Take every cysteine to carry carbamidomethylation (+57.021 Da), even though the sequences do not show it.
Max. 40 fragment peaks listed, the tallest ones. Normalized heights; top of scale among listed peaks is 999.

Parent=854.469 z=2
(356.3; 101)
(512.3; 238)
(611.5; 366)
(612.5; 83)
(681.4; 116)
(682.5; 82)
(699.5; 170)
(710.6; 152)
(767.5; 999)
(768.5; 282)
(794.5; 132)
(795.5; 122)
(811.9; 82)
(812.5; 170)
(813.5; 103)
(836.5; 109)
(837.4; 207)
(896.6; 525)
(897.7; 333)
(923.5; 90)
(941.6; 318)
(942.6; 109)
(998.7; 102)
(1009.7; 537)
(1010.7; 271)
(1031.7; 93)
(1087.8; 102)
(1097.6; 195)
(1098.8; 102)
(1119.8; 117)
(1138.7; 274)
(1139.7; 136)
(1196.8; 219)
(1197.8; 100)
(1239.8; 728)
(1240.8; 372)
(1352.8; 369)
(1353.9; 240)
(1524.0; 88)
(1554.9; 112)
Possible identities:
1) GQAVITEIEGVVEDIK[+8.0142] (prob. 0.99)
Modified residues: a heavy SILAC label on K16; Elemental formula: C68[13C]6H126N16[15N]2O27; Calculated monoisotopic mass: 1706.9182 Da; Intensity explained: 88%; Bond coverage: 9 of 15; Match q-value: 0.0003
Ion assignments:
b4 356.3
y4 512.3
y5 611.5
y5 M+1 612.5
b7-H2O 681.4
b7 699.5
y6 710.6
y7 767.5
y7 M+1 768.5
b8-H2O 794.5
b8 812.5
b8 M+1 813.5
y8 896.6
y8 M+1 897.7
b9-H2O 923.5
b9 941.6
b9 M+1 942.6
b10 998.7
y9 1009.7
y9 M+1 1010.7
b11 1097.6
b11 M+1 1098.8
y10 1138.7
y10 M+1 1139.7
b12 1196.8
b12 M+1 1197.8
y11 1239.8
y11 M+1 1240.8
y12 1352.8
y12 M+1 1353.9

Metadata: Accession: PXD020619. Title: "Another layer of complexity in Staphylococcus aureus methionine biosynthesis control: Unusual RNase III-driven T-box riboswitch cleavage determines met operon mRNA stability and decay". Source species: Staphylococcus aureus subsp. aureus str. Newman. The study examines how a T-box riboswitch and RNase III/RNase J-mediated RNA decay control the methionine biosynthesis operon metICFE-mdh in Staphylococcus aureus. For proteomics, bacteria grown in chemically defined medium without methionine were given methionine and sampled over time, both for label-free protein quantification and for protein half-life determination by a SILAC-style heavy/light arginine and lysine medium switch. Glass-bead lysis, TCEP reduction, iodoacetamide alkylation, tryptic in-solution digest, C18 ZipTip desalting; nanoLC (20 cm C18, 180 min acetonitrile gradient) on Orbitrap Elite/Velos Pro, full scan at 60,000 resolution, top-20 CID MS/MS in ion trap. The peptides result from digestion with trypsin. MS2 fragmentation method: CID. MS2 resolution: low (0.5 m/z tolerance).